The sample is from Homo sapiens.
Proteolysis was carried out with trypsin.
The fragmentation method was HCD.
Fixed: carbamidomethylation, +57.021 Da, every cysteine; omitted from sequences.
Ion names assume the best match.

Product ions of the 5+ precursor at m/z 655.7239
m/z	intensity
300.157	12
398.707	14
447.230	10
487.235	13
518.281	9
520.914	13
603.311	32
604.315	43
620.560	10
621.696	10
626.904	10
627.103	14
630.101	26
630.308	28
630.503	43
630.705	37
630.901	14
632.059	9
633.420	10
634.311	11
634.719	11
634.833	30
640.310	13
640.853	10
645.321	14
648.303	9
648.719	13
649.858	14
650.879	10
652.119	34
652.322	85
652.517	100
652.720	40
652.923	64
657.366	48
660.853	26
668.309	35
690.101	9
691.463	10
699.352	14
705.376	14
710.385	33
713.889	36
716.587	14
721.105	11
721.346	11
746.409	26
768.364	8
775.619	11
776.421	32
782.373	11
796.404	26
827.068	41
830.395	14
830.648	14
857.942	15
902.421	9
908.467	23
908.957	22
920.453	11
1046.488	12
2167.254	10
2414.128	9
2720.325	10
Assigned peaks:
* 398.707 = b7(2+)
* 447.230 = b8(2+)
* 487.235 = b12(3+)
* 520.914 = b13(3+)
* 640.853 = y10-H2O(2+)
* 649.858 = y10(2+)
* 652.119 = p-H2O(5+)
* 652.322 = p-NH3(5+)
* 652.517 = p-NH3(5+) 13C
* 652.720 = p-NH3(5+) 13C2
* 652.923 = p-NH3(5+) 13C3
* 668.309 = b6
* 705.376 = y11-NH3(2+)
* 713.889 = y11(2+)
* 721.346 = b12-H2O(2+)
* 796.404 = b7
* 827.068 = y19(3+)
* 857.942 = y13(2+)
* 908.467 = y14(2+)
ID: RTHSGEKPYKCDTCQQYFSRTDRLLK [90%]
PTMs: only the fixed ones
Molecular formula: C139H220N44O44S2
Error: +1.8 ppm
Cleavages seen: 7 of 25
Source protein: Zinc finger protein 281 (ZNF281, Q9Y2X9)
Residues: 337-362
Organism: Homo sapiens
Order not fixed by the main ion series: R1-E6, Y9-D12, C14-Q15, Y17-K26